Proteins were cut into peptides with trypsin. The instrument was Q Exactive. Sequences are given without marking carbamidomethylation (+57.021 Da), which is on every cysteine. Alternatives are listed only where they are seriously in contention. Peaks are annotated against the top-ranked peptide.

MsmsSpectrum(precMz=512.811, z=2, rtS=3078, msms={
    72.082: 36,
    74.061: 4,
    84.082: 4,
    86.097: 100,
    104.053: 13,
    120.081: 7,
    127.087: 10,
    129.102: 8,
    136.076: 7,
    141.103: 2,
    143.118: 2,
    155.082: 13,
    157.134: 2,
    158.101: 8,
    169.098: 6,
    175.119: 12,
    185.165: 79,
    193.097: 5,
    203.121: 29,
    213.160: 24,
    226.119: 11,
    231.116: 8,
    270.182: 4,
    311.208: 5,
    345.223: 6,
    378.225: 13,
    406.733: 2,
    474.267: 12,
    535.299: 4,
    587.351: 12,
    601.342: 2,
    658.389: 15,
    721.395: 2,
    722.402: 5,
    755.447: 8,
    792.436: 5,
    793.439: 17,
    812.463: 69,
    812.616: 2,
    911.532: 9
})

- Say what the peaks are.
  175.119 -> y1 +R, 345.223 -> y3 +AV, 474.267 -> y4 +E, 587.351 -> y5 +L, 658.389 -> y6 +A, 755.447 -> y7 +P, 378.225 -> y7(2+), 812.463 -> y8 +G, 406.733 -> y8(2+), 911.532 -> y9 +V, 213.160 -> b2 +IV, 270.182 -> b3 +G, 185.165 -> a2, 127.087 -> internal GP-CO, 141.103 -> internal PA-CO, 155.082 -> internal GP, 169.098 -> internal PA, 226.119 -> internal GPA, 72.082 -> imm(V), 86.097 -> imm(L/I)

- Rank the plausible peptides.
  IVGPALEAVR
Probability correct: 99%

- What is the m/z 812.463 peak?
  m/z 812.463 represents y8, namely the last 8 residues (GPALEAVR), charge 1+.

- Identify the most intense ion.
  m/z 86.097 is labelled imm(L/I), which refers to the immonium ion of leucine or isoleucine.